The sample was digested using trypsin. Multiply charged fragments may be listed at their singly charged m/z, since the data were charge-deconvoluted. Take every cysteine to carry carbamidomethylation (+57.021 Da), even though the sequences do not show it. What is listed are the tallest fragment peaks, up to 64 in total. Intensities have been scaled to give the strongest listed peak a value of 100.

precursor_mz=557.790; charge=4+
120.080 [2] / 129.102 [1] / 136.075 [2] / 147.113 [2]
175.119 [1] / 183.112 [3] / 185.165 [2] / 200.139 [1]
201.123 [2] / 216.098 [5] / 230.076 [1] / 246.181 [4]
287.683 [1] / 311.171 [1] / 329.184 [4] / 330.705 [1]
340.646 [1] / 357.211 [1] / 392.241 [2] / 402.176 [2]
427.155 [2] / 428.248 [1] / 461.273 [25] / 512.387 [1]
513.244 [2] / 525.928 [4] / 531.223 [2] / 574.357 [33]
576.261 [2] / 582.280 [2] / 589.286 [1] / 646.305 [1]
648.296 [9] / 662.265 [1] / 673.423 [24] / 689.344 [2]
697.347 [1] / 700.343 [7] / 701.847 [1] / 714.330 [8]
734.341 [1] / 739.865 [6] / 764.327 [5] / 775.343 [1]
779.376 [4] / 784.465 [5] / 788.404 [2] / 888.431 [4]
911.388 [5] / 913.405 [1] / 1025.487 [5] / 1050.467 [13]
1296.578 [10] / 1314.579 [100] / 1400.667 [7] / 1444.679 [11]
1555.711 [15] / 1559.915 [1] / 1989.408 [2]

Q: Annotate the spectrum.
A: 147.113: y1 +K; 246.181: y2 +V; 461.273: y4 +SQ; 574.357: y5 +L; 287.683: y5++; 673.423: y6 +V; 402.176: b3 +YTH; 531.223: b4 +E; 662.265: b5 +M; 775.343: b6 +I; 888.431: b7 +L; 1025.487: b8 +H; 513.244: b8++; 1314.579: b11 +SSD; 714.330: b12++ +I; 1555.711: b13 +Q; 129.102: y1-H2O; 357.211: y3-NH3; 784.465: y7-NH3; 392.241: y7-H2O++; 1296.578: b11-H2O; 183.112: int LS-H2O; 201.123: int LS; 216.098: int SQ; 311.171: int LSQ-H2O; 329.184: int LSQ; 427.155: int HSSD; 428.248: int QVLS; 136.075: immonium Y

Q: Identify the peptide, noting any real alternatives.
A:
1) YTHEMILHSSDIQVLSQVK (99%)

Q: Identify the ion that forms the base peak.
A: m/z 1314.579 = b11; the first 11 residues (YTHEMILHSSD), charge 1+.

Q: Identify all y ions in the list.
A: y1, y2, y4, y5 and y6.

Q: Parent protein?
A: Nucleoprotein TPR (LOC113495827, A0A7E5VQQ7, Trichoplusia ni), residues 1091 to 1109.

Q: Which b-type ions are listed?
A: b3, b4, b5, b6, b7, b8, b11, b12 and b13.